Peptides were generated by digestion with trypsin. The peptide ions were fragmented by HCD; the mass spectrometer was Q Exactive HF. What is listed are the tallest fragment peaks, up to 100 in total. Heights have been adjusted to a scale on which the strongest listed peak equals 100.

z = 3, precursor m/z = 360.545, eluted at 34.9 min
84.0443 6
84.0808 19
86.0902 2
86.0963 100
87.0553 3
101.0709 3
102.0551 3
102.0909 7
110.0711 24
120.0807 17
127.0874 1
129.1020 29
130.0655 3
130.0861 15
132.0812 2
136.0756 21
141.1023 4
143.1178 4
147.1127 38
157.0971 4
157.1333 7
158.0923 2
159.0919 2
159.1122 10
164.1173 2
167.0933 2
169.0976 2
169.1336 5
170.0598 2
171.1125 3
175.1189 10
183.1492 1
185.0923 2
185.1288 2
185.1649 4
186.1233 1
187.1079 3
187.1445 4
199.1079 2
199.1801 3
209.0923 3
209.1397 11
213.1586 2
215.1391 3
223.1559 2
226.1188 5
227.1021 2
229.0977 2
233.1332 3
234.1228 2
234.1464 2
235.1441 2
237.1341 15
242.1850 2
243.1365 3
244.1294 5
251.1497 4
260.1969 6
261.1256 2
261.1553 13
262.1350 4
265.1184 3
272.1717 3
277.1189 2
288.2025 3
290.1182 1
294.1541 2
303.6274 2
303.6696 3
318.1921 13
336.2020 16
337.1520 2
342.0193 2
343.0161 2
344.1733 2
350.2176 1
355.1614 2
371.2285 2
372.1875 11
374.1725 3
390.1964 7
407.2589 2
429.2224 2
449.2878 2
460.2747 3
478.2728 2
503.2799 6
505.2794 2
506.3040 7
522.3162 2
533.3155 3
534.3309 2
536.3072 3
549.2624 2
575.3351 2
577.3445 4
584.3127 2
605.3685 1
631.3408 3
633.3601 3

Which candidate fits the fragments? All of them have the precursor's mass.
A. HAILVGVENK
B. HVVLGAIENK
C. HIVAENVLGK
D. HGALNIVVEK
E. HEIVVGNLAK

HVVLGAIENK, labeled B. Matched b and y ions by option: 4 for A, 10 for B, 4 for C, 2 for D and 2 for E.

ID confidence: firm, 99%
Ion assignments: y1 147.1127, y2 261.1553, y3 390.1964, y4 503.2799, y6 631.3408, b2 237.1341, b3 336.2020, b4 449.2878, b5 506.3040, b6 577.3445, y1-18 129.1020, y1-17 130.0861, y2-17 244.1294, y3-18 372.1875, y4-18^2 243.1365, b3-18 318.1921, a2 209.1397, LG-28 internal 143.1178, AI-28 internal 157.1333, LG internal 171.1125, AI internal 185.1288, VL-28 internal 185.1649, VL internal 213.1586, immonium E-18 84.0443, immonium K-17 84.0808, immonium L/I 86.0963, immonium N 87.0553, immonium E 102.0551, immonium H 110.0711